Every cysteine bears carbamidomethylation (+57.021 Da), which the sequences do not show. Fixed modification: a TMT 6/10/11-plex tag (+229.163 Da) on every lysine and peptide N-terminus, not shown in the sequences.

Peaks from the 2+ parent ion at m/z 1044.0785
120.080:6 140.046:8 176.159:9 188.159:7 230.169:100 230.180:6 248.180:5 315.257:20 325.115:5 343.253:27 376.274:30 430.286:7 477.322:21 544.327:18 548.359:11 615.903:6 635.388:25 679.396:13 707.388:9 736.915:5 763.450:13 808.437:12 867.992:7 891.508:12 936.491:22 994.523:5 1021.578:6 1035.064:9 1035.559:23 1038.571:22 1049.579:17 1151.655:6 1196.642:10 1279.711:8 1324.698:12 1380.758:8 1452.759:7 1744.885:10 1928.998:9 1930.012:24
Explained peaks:
  376.27 y1
  477.32 y2
  548.36 y3
  635.39 y4
  763.45 y5
  891.51 y6
  1038.57 y7
  1151.66 y8
  1279.71 y9
  1380.76 y10
  1744.89 y13
  343.25 b1
  430.29 b2
  544.33 b3
  707.39 b4
  808.44 b5
  936.49 b6
  1049.58 b7
  1196.64 b8
  1324.70 b9
  1452.76 b10
  315.26 a1
  679.40 a4
  1021.58 a7
  1035.06 precursor-H2O^2
  1035.56 precursor-NH3^2
  120.08 imm. F
  230.17 intact tag
Candidates:
1. ISNYTQLFQQSATK [99%]
Mods: only the fixed ones
Formula: C88[13C]8H153N21[15N]2O28
Mass error: -1.9 ppm
Intensity explained: 83%
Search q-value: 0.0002
Source protein: TNF receptor-associated factor (NEMVEDRAFT_v1g207593, A7S6K0)
Residues: 235-248

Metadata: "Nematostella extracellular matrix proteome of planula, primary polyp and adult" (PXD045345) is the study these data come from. Material from Nematostella vectensis was analysed. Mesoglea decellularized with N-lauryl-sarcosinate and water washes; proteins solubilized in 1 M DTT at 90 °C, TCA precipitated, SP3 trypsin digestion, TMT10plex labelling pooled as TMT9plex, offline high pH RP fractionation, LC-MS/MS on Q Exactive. Experimental condition: material: decellularized mesoglea (extracellular matrix). Cleavage enzyme: trypsin. The instrument used was Q Exactive.